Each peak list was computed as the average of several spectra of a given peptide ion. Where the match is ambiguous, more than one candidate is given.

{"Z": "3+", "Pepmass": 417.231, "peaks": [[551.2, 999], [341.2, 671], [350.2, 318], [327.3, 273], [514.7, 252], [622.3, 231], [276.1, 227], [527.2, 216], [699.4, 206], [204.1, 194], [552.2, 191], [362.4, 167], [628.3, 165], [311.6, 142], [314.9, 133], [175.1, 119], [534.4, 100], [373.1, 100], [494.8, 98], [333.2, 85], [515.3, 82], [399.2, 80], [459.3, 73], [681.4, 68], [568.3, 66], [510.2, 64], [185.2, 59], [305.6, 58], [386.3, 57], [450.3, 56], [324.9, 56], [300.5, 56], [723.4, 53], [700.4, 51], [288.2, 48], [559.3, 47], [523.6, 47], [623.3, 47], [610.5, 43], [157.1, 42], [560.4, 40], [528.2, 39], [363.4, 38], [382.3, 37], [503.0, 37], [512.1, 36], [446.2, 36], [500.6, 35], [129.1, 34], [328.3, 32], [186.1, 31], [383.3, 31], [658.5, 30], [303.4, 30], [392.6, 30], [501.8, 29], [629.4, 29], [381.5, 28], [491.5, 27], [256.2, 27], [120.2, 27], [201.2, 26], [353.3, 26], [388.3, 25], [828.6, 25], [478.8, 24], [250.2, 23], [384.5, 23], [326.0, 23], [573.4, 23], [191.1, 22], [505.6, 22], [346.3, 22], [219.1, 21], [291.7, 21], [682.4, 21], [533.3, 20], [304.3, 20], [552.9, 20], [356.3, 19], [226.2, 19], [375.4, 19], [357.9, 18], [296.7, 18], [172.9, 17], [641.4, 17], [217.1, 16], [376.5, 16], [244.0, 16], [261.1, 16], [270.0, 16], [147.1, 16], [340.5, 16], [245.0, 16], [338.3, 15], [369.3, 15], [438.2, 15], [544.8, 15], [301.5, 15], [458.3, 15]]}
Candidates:
#1 DKGLLTAFAEGK (confidence 99%)
Modifications: none
Calculated mass: 1248.6714 Da
Share of listed intensity explained: 59%
Backbone bonds with an ion: 5 of 11
Protein match: DNA polymerase I (polA, P00582)
Residues: 720-731
Taxon: Escherichia coli
Ion assignments: {"y1-H2O": 129.1, "y2": 204.1, "y5++": 276.1, "y6++": 311.6, "b6++": 314.9, "y3": 333.2, "b7-H2O++": 341.2, "b7++": 350.2, "y7++": 362.4, "y10-H2O++": 494.8, "b10-H2O++": 514.7, "b5": 527.2, "b5 M+1": 528.2, "y5": 551.2, "y6": 622.3, "y6 M+1": 623.3, "b6": 628.3, "b6 M+1": 629.4, "b7-H2O": 681.4, "b7-H2O M+1": 682.4, "b7": 699.4, "b7 M+1": 700.4, "y7": 723.4}

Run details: The sample comes from Escherichia coli. These are CID spectra. The fragment scans are low resolution (about ±0.5 m/z).